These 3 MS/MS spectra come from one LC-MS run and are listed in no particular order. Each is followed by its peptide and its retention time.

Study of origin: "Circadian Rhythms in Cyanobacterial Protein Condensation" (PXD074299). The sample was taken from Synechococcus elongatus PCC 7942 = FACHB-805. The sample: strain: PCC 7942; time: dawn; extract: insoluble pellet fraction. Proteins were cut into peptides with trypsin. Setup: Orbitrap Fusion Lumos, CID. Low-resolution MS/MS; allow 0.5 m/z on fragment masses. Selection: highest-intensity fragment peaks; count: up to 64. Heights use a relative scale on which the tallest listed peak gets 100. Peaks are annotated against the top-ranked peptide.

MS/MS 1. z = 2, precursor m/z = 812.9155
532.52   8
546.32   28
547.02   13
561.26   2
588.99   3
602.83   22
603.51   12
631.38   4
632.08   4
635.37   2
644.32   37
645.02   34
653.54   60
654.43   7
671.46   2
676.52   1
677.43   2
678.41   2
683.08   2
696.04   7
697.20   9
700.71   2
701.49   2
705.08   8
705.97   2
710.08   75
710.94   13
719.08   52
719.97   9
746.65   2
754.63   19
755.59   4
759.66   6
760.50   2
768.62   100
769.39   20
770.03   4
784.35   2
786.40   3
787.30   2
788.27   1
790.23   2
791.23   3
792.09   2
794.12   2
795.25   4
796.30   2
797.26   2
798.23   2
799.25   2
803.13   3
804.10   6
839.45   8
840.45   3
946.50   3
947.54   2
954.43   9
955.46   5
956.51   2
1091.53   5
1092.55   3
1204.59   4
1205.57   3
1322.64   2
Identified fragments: 786.40 is y7+, 839.45 is b5+, 954.43 is b6+ +D, 1091.53 is b7+ +H, 546.32 is b7++, 1204.59 is b8+ +I, 602.83 is b8++, 653.54 is b9++ +T, 719.08 is b10++ +M, 768.62 is b11++ +V, 804.10 is precursor-H2O++, 787.30 is y7+ 13C, 840.45 is b5+ 13C, 955.46 is b6+ 13C, 1092.55 is b7+ 13C, 1205.57 is b8+ 13C
Candidate sequences: {"[TMT6plex]-FALYDDHITMVA": 0.99}
Elution time: 84.5 minutes

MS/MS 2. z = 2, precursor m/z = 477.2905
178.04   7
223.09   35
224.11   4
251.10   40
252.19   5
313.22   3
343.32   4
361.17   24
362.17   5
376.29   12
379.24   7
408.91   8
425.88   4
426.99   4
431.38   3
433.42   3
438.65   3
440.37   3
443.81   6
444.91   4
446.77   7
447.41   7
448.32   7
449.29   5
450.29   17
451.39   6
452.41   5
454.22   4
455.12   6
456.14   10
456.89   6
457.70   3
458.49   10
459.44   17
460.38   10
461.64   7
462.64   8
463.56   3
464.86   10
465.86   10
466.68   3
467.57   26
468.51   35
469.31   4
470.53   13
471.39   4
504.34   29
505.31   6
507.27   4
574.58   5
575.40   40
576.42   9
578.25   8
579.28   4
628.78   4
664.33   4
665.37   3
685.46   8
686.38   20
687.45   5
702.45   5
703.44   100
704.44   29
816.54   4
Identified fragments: 376.29 is y1+ +K[TMT6plex], 447.41 is y2+ +A, 504.34 is y3+ +G, 575.40 is y4+ +A, 703.44 is y5+ +Q, 816.54 is y6+ +I, 251.10 is b2+ +HI, 379.24 is b3+ +Q, 450.29 is b4+ +A, 507.27 is b5+ +G, 578.25 is b6+ +A, 685.46 is y5-H2O+, 686.38 is y5-NH3+, 361.17 is b3-H2O+, 223.09 is a2+, 468.51 is precursor-H2O++, 451.39 is b4+ 13C, 505.31 is y3+ 13C, 576.42 is y4+ 13C, 579.28 is b6+ 13C, 687.45 is y5-NH3+ 13C, 704.44 is y5+ 13C
Candidate sequences: {"HIQAGAK[TMT6plex]": 0.99}
Elution time: 48.9 minutes

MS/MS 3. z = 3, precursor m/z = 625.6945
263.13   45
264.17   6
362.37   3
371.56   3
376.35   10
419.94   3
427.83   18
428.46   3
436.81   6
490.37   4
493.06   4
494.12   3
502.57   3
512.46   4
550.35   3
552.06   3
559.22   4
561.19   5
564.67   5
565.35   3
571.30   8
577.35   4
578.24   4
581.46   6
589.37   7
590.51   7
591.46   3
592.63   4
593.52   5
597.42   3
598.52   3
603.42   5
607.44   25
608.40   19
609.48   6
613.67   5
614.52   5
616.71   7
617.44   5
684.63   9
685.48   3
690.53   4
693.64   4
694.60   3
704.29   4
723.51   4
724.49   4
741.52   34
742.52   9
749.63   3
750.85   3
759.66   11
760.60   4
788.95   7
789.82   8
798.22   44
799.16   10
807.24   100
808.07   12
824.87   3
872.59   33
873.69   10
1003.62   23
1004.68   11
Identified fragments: 263.13 is y2+ +PF, 376.35 is y3+ +L, 490.37 is y4+ +N, 603.42 is y5+ +I, 1003.62 is y9+, 571.30 is b3+ +[TMT6plex]-IDL, 759.66 is b5+ +ST, 872.59 is b6+ +L, 807.24 is b13++, 684.63 is b11-H2O++, 798.22 is b13-H2O++, 741.52 is b12-H2O++ or b5-H2O+, 760.60 is b5+ 13C, 873.69 is b6+ 13C, 1004.68 is y9+ 13C
Candidate sequences: {"[TMT6plex]-IDLSTLPTTTINLPF": 0.99}
Elution time: 99.4 minutes